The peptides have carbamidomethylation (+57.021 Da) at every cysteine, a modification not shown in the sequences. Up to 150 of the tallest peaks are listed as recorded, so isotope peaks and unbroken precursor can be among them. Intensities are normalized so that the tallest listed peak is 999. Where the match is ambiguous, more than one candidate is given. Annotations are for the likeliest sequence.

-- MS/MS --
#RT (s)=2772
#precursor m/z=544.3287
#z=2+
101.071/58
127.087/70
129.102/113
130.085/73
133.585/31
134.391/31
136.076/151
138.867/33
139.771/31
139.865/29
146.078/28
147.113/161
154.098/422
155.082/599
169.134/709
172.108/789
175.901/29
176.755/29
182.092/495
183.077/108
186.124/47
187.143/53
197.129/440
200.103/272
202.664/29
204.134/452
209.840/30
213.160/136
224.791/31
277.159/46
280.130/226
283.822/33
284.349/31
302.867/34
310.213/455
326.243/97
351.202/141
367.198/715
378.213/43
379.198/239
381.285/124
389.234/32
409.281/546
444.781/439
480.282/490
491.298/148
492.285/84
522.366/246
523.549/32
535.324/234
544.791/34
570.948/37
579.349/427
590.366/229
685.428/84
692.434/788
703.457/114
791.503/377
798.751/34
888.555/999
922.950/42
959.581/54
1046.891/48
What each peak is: 147.113 -> y1 +K, 204.134 -> y2 +G, 367.198 -> y3 +Y, 480.282 -> y4 +I, 579.349 -> y5 +V, 692.434 -> y6 +L, 791.503 -> y7 +V, 888.555 -> y8 +P, 444.781 -> y8^2, 200.103 -> b2 +QA, 129.102 -> y1-18, 130.085 -> y1-17, 186.124 -> y2-18, 182.092 -> b2-18, 183.077 -> b2-17, 280.130 -> b3-17, 378.213 -> b4-18, 379.198 -> b4-17, 491.298 -> b5-18, 492.285 -> b5-17, 590.366 -> b6-18, 703.457 -> b7-18, 101.071 -> a1, 172.108 -> a2, 535.324 -> p-18^2, 169.134 -> int(PV-28), 197.129 -> int(PV), 213.160 -> int(VL), 310.213 -> int(PVL), 326.243 -> int(LVI), 409.281 -> int(PVLV), 522.366 -> int(PVLVI), 685.428 -> int(PVLVIY), 136.076 -> imm Y
Peptide call: QAPVLVIYGK
Reliability: very strong, 99%
Modified residues: none
Formula: C52H86N12O13
Matched intensity: 83%
Taxon: Homo sapiens
Precursor neutral mass: 1086.643 Da
Residues whose order the peaks leave open: Q1-A2

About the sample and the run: The sample was sourced from Homo sapiens. Dissociation method: HCD.